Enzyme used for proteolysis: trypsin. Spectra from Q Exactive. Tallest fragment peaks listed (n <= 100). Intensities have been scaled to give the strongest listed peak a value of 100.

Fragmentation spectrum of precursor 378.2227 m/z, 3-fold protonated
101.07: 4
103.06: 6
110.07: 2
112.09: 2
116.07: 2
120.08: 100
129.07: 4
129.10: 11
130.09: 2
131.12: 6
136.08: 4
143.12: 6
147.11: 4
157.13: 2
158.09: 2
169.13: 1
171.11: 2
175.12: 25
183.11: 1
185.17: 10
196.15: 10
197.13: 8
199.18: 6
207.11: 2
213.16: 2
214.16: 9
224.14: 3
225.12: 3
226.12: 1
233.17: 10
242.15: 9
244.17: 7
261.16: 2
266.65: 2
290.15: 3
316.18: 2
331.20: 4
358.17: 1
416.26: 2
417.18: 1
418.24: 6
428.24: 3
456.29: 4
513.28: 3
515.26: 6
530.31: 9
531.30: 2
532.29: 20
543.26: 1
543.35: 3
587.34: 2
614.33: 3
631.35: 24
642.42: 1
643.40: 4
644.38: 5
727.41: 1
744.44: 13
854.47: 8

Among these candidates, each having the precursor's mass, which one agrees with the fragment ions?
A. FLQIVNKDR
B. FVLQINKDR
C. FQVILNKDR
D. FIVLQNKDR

A (FLQIVNKDR). b and y ions that find a matching peak: 9 for A, 5 for B, 5 for C and 6 for D.

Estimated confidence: 99%
Fragment matches:
imm F	120.08
y1	175.12
y5	631.35
y4	532.29
y6	744.44
internal IV-28	185.17
a2	233.17
internal LQ	242.15
internal LQ-28	214.16
y7-18	854.47
y4-17	515.26
y3	418.24
imm Q	101.07
y5-17	614.33
y2	290.15
y7-17(2+)	428.24
y1-17	158.09
y4(2+)	266.65
internal IV	213.16
b2	261.16
imm R-17	112.09
y5(2+)	316.18
internal NKD	358.17
y6-17	727.41